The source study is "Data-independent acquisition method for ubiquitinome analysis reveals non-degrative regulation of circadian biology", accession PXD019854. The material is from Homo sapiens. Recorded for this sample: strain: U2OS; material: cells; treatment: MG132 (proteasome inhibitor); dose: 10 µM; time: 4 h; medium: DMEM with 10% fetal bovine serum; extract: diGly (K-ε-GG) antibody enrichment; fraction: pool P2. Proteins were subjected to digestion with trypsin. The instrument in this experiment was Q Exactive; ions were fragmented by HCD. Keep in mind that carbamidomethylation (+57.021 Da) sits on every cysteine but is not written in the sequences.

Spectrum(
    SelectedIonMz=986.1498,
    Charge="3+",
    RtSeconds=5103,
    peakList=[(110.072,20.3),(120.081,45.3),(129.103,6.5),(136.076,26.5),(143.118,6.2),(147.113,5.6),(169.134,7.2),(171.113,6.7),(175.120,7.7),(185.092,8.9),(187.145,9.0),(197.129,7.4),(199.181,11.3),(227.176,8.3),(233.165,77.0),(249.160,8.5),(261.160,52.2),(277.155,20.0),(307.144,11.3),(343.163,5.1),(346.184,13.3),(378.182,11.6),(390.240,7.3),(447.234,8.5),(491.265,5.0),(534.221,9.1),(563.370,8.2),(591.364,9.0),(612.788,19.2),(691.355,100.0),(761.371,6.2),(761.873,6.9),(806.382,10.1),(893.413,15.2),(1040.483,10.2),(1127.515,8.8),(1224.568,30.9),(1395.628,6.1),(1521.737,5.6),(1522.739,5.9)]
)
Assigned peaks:
120.081 imm(F)
143.118 internal LG-CO
171.113 internal LG
175.120 y1
185.092 internal PS
199.181 internal II-CO
227.176 internal II
233.165 a2
261.160 b2
343.163 internal IDN
346.184 y4
447.234 y5
534.221 internal PSFSD
612.788 y12(2+)
691.355 y7
806.382 y8
893.413 y9
1040.483 y10
1127.515 y11
1224.568 y12
1395.628 y14
Rank 1: FIIDNTK(gg)GQM(ox)LGLGNPSFSDPFTGGGR 90%
PTMs: a diglycine remnant of ubiquitin on K7 and oxidation on M10
Molecular formula: C129H198N36O42S
Cleavages seen: 11 of 26
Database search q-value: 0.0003
Neutral mass: 2955.428 Da